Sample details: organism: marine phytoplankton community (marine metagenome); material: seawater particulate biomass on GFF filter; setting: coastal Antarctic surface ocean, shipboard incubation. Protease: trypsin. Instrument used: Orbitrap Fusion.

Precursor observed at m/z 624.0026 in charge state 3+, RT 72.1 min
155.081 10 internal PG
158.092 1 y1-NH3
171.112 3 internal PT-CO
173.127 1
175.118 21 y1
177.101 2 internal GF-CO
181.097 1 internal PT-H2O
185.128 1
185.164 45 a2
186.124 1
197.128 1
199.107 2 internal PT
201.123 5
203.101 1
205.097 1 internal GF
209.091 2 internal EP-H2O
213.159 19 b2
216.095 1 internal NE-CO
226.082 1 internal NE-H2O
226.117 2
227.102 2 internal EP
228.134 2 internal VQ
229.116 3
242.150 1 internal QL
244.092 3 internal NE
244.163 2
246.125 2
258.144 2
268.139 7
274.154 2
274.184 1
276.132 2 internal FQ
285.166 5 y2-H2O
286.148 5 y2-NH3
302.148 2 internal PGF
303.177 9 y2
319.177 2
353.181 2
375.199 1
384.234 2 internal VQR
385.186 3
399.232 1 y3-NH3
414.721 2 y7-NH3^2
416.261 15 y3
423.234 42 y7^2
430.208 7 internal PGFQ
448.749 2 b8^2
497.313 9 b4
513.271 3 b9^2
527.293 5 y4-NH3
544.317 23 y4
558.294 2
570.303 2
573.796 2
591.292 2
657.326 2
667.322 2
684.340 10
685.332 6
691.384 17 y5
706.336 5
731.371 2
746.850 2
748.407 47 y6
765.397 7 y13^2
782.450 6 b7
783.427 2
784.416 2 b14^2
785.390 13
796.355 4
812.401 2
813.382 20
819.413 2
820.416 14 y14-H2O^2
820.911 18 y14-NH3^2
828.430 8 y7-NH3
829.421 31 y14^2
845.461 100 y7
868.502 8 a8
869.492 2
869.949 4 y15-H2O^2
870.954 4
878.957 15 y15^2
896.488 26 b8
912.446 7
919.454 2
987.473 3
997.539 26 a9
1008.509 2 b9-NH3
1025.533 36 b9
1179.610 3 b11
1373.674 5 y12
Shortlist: {"IVQRPTSNEPGFQLQR": "99%"}
Modified residues: none | Calculated mass: 1868.9857 Da | Mass error: +0.1 ppm | Bonds covered: 13 of 15 | Observed mass: 1868.986 Da | Peptide ends: one end was not made by the enzyme | Residues the ladder does not order: P5-S7